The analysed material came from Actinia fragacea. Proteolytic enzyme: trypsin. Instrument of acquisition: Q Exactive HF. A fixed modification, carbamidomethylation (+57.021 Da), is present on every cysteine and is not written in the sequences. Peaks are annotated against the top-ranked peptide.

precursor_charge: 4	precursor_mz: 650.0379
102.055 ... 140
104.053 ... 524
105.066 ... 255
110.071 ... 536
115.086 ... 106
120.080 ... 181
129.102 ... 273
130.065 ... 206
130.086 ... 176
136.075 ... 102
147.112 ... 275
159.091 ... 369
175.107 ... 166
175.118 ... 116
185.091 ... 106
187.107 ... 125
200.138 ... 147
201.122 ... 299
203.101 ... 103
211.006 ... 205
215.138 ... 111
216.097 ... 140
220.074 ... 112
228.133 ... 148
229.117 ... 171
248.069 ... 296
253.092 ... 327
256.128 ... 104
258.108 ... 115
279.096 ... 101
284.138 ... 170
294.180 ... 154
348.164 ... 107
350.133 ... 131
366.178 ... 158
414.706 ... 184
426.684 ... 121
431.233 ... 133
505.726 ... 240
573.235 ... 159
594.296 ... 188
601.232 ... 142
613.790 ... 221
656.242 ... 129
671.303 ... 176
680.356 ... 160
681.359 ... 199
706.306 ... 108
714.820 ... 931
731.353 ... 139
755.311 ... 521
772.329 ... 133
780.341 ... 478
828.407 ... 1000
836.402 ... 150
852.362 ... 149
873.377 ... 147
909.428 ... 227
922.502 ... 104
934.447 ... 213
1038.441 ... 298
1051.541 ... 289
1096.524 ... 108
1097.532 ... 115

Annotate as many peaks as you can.
175.118: y1 +R
431.233: y4 +QAG
594.296: y5 +Y
731.353: y6 +H
366.178: y6^2
828.407: y7 +P
414.706: y7^2
613.790: y10^2 +FNH
671.303: y11^2 +D
714.820: y12^2 +S
780.341: y13^2 +M
873.377: y14^2 +W
187.107: b2 +VS
755.311: b8
852.362: b9 +P
426.684: b9^2
1038.441: b10 +W
706.306: y12-17^2
284.138: internal PW
350.133: internal SDF
102.055: imm E
104.053: imm M
110.071: imm H
120.080: imm F
136.075: imm Y
159.091: imm W

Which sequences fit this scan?
VSMGHGGEPWMSDFNHPHYQAGR (near certain, 99%)

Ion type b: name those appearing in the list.
b2, b8, b9 and b10.